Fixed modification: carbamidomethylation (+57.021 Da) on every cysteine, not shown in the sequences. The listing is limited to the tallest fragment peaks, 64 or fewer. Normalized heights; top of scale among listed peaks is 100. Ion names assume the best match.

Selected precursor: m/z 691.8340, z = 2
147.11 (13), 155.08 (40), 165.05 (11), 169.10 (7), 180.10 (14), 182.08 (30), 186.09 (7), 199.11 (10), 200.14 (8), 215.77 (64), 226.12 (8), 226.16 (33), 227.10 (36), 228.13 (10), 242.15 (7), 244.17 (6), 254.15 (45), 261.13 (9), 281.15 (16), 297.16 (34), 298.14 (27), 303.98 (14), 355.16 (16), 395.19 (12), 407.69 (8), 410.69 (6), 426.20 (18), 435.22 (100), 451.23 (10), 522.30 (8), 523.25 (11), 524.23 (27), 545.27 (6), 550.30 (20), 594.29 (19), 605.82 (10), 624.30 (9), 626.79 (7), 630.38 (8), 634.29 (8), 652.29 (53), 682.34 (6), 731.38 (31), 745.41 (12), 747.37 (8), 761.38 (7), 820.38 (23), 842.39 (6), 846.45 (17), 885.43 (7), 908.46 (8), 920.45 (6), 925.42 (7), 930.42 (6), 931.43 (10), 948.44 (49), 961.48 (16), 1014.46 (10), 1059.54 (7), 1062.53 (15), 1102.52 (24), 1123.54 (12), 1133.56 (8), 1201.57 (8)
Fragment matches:
182.08 y1 +Y
281.15 y2 +V
435.22 y4 +PG
731.38 y7 +PAQ
226.12 b3 +GAP
355.16 b4 +E
523.25 b6 +PA
652.29 b7 +E
820.38 b9 +PA
948.44 b10 +Q
1102.52 b12 +PG
634.29 b7-H2O
624.30 a7
920.45 a10
254.15 internal-PGV
297.16 internal-PAQ
298.14 internal-APE
395.19 internal-APEP
426.20 internal-EPAQ
451.23 internal-PAQPG
524.23 internal-PEPAE
550.30 internal-PAQPGV
594.29 internal-PAEPAQ
Ranked matches: {"GAPEPAEPAQPGVY": "99%"}
Mods: none
Precursor error: +1.5 ppm
Cleavages seen: 8 of 13
From protein: Vasopressin-neurophysin 2-copeptin (AVP, P01180)
Location: 153-166
Organism: Bos taurus
Peptide ends: one end was not made by the enzyme
Order not fixed by the main ion series: G1-P3, P5-A6, P8-A9, P11-G12

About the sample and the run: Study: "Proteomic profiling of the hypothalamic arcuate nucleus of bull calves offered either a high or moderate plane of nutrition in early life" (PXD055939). The sample comes from Bos taurus. Recorded for this sample: material: hypothalamic arcuate nucleus. Cleavage enzyme: trypsin. The instrument in this experiment was Q Exactive HF; ions were fragmented by HCD.